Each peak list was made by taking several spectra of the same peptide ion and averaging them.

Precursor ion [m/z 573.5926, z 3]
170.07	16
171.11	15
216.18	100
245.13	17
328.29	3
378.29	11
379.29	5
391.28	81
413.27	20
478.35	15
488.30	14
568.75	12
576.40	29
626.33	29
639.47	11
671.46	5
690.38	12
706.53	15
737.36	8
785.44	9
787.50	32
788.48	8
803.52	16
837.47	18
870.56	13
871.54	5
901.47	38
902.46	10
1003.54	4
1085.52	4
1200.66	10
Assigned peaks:
478.35	y4
690.38	y6
787.50	y7
1200.66	y10
785.44	b6
216.18	a2
391.28	y3 or b3
788.48	y7 iso1
Interpretation: GWFQHEM(ox)PDPSPFK
Match probability: 95%
PTMs: oxidation on M7
Formula: C80H107N19O22S
Backbone bonds with an ion: 5 of 13

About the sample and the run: The origin of the sample is Zea mays. Frag. method: HCD. MS2 resolution: low (0.5 m/z tolerance).